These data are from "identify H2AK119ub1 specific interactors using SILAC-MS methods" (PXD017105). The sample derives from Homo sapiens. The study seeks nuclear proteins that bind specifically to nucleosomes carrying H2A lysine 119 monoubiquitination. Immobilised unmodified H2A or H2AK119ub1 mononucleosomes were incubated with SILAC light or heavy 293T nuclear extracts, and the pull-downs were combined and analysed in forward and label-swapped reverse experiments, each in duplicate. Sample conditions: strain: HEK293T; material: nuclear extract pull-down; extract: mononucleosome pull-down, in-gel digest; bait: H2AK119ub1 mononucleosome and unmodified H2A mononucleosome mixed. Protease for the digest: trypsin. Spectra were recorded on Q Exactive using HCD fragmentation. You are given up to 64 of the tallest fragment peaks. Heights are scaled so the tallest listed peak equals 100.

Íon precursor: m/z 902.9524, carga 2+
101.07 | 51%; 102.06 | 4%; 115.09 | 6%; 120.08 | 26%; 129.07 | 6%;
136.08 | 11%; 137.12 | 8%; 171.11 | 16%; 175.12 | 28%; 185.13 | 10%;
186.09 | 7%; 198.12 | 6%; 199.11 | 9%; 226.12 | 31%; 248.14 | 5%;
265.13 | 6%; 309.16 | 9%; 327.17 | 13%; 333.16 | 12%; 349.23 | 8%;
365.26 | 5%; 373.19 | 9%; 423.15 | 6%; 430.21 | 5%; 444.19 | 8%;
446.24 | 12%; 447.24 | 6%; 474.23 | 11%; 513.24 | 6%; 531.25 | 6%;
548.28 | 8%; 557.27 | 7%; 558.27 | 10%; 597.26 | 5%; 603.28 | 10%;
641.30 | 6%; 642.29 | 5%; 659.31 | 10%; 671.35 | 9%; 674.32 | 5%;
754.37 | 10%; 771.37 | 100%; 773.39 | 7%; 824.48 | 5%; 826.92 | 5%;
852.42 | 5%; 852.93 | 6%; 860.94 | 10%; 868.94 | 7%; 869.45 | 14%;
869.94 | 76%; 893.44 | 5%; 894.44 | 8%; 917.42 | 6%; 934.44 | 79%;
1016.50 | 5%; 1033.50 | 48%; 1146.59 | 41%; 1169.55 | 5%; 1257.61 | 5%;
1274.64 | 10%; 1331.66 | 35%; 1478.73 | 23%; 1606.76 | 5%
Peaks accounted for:
175.12,y1 +R
603.28,y6
674.32,y7 +A
771.37,y8 +P
934.44,y9 +Y
1033.50,y10 +V
1146.59,y11 +L
1274.64,y12 +Q
1331.66,y13 +G
1478.73,y14 +F
852.42,y16^2+ +PQ
199.11,b2 +TP
327.17,b3 +Q
474.23,b4 +F
531.25,b5 +G
659.31,b6 +Q
917.42,y9-17
1257.61,y12-17
309.16,b3-18
513.24,b5-18
641.30,b6-18
642.29,b6-17
171.11,a2
446.24,a4
894.44,parent-17^2+
129.07,int. AG
186.09,int. GQ
198.12,int. PQ-28
226.12,int. PQ
333.16,int. QFG
373.19,int. PQF
430.21,int. PQFG
558.27,int. PQFGQ
671.35,int. PQFGQL
101.07,Q immonium
120.08,F immonium
136.08,Y immonium
Best candidate: TPQFGQLVYPAGGAQDR
Chance of being right: 0.99
Molecular formula: C80H121N23O25
Precursor error: -0.1 ppm
Share of listed intensity explained: 73%
Bonds covered: 12 of 16
Source protein: TATA box-binding protein-associated factor RNA polymerase I subunit C (TAF1C, Q15572)
Location: 223-239
Residues the ladder does not order: G12-D16